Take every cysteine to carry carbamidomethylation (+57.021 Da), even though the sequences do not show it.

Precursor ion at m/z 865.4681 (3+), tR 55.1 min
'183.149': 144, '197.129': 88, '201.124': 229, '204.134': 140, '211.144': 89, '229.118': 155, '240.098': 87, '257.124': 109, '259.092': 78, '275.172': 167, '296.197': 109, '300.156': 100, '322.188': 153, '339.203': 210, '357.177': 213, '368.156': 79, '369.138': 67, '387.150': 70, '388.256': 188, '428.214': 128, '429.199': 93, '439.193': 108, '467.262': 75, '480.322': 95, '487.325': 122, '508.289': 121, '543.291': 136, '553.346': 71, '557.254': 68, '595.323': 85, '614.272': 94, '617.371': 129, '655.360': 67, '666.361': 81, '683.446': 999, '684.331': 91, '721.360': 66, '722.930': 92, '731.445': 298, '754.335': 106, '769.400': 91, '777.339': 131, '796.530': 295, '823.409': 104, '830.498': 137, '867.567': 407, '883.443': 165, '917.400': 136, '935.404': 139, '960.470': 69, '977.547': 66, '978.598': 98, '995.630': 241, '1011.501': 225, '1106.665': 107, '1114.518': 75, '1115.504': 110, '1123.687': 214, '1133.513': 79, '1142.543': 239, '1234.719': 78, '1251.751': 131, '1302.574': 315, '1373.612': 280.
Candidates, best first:
1. AVEEQGYSAPTPIQQQAIPVVLAGK - 99%
Elemental formula: C116H188N30O37; Calculated monoisotopic mass: 2593.3752 Da; Matched intensity: 62%; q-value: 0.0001; Protein's organism: Photorhabdus laumondii
Ions assigned:
'183.149': 144 (internal PI-CO), '197.129': 88 (internal PV), '201.124': 229 (unknown), '204.134': 140 (y2), '211.144': 89 (internal PI), '229.118': 155 (unknown), '240.098': 87 (unknown), '257.124': 109 (internal QQ), '259.092': 78 (internal EE), '275.172': 167 (y3), '296.197': 109 (internal PVV), '300.156': 100 (b3), '322.188': 153 (unknown), '339.203': 210 (internal PIQ), '357.177': 213 (unknown), '368.156': 79 (unknown), '369.138': 67 (internal EEQ-H2O), '387.150': 70 (internal EEQ), '388.256': 188 (y4), '428.214': 128 (unknown), '429.199': 93 (b4), '439.193': 108 (unknown), '467.262': 75 (internal PIQQ), '480.322': 95 (internal PVVLA), '487.325': 122 (y5), '508.289': 121 (unknown), '543.291': 136 (unknown), '553.346': 71 (unknown), '557.254': 68 (b5), '595.323': 85 (internal PIQQQ), '614.272': 94 (unknown), '617.371': 129 (unknown), '655.360': 67 (unknown), '666.361': 81 (internal PIQQQA), '683.446': 999 (y7), '684.331': 91 (unknown), '721.360': 66 (unknown), '722.930': 92 (y14-NH3 2+), '731.445': 298 (y14 2+), '754.335': 106 (unknown), '769.400': 91 (unknown), '777.339': 131 (b7), '796.530': 295 (y8), '823.409': 104 (unknown), '830.498': 137 (y16 2+), '867.567': 407 (y9), '883.443': 165 (unknown), '917.400': 136 (b9-H2O), '935.404': 139 (b9), '960.470': 69 (unknown), '977.547': 66 (unknown), '978.598': 98 (y10-NH3), '995.630': 241 (y10), '1011.501': 225 (unknown), '1106.665': 107 (y11-NH3), '1114.518': 75 (unknown), '1115.504': 110 (b11-H2O), '1123.687': 214 (y11), '1133.513': 79 (b11), '1142.543': 239 (unknown), '1234.719': 78 (y12-NH3), '1251.751': 131 (y12), '1302.574': 315 (unknown), '1373.612': 280 (unknown).
Probable co-eluting peptide: DLQACMQNNFSVFR, 2+, precursor 865.39. Ions: 229.118: b2 | 322.188: y2 | 357.177: b3 | 428.214: b4 | 508.289: y4 | 655.360: y5 | 769.400: y6 | 883.443: y7 | 1011.501: y8 | 1142.543: y9 | 1302.574: y10 | 1373.612: y11

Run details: organism=Photorhabdus laumondii. Peptides were generated by digestion with trypsin. Spectrometer: Q Exactive.